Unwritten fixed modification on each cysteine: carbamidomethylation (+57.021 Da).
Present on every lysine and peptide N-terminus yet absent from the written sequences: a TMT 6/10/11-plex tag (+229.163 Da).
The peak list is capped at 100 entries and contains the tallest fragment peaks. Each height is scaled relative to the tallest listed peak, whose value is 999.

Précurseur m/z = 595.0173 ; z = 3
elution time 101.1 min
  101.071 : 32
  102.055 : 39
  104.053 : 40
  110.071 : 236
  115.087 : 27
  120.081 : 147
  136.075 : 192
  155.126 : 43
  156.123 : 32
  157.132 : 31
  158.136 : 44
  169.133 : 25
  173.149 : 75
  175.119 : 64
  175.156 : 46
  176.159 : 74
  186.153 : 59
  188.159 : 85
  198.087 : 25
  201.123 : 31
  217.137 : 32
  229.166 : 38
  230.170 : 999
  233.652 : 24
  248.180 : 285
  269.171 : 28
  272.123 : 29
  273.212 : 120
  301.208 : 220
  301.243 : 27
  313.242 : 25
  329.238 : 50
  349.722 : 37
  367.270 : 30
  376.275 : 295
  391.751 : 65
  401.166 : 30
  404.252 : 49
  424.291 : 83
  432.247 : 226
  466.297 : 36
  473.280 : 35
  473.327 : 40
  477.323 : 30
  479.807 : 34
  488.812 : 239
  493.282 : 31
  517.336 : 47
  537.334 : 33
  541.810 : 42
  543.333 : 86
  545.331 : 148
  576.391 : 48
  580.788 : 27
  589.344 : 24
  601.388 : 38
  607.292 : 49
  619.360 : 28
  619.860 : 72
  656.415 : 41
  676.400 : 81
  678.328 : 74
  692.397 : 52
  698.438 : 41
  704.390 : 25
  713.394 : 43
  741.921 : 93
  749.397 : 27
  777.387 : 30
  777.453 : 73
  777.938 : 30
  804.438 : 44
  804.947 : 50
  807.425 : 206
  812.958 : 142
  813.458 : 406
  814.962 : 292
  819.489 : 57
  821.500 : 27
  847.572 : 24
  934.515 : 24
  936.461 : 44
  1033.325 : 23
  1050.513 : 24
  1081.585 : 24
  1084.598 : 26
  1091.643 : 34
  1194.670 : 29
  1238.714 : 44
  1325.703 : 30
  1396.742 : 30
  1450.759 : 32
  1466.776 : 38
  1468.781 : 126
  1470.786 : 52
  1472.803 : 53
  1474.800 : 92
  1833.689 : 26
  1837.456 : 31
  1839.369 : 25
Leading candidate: AMLFDENKK
ID confidence: 99%
Modified residues: only the fixed ones | Calculated monoisotopic mass: 1782.0318 Da | Precursor mass error: -1.0 ppm | Bonds covered: 8 of 8 | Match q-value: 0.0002 | From protein: Serine/threonine-protein kinase MRCK beta (Cdc42bpb, Q7TT50) | Residues: 767-775 | Taxon: Mus musculus | Observed mass: 1782.030 Da | Residues whose order the peaks leave open: none
Peak annotations: 102.06 imm(E) | 104.05 imm(M) | 120.08 imm(F) | 230.17 tag ion | 273.21 a_1 | 301.21 b_1 | 367.27 y_2++ | 376.28 y_1 | 404.25 a_2 | 424.29 y_3++ | 432.25 b_2 | 479.81 y_4-H2O++ | 488.81 y_4++ | 517.34 a_3 | 545.33 b_3 | 589.34 p-NH3+++ | 619.86 y_6++ | 676.40 y_7++ | 692.40 b_4 | 704.39 b_8++ | 741.92 y_8++ | 807.43 b_5 | 847.57 y_3 | 936.46 b_6 | 1050.51 b_7 | 1091.64 y_5 | 1238.71 y_6

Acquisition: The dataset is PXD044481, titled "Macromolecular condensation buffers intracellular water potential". Source species: Mus musculus. Sample details: material: primary lung fibroblasts; tmt channels: control, hypoosmotic, hyperosmotic, low temperature, high temperature (duplicates) mixed in one run. The digestion used trypsin. The mass spectrometer used was Q Exactive, with HCD as the fragmentation method.